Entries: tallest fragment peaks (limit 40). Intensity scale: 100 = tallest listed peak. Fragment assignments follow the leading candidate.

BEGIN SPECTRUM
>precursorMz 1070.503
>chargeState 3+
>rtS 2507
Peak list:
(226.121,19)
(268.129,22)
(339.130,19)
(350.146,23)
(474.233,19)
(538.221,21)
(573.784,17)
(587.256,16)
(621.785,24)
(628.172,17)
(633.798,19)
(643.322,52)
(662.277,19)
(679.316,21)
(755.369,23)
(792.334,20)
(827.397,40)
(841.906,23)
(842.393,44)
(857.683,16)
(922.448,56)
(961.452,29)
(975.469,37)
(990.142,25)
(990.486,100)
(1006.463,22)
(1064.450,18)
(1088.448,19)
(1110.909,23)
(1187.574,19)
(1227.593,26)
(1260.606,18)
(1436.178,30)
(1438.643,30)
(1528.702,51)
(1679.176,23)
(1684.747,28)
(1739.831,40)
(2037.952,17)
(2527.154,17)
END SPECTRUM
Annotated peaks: 474.233 (y4); 1227.593 (y12); 841.906 (y17^2); 1739.831 (y18 +G); 975.469 (y20^2 +PP(+15.99)); 1260.606 (b16); 587.256 (y5-H2O); 961.452 (b12-NH3); 755.369 (b19-H2O^2); 226.121 (internal-GPA)
Peptide call: GGAGP(+15.99)PGPEGGKGPAGPP(+15.99)GPP(+15.99)GTSGPP(+15.99)GLQGMP(+15.99)GER (prob. 0.15); GGAGPP(+15.99)GPEGGKGPAGPP(+15.99)GPP(+15.99)GTSGP(+15.99)PGLQGMP(+15.99)GER (prob. 0.15); something unlisted (prob. 0.70)
These differ only in where the modification sits.

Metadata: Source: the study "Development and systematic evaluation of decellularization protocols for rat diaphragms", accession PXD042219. The sample material stems from Rattus norvegicus. Protease: trypsin. Acquired on impact II.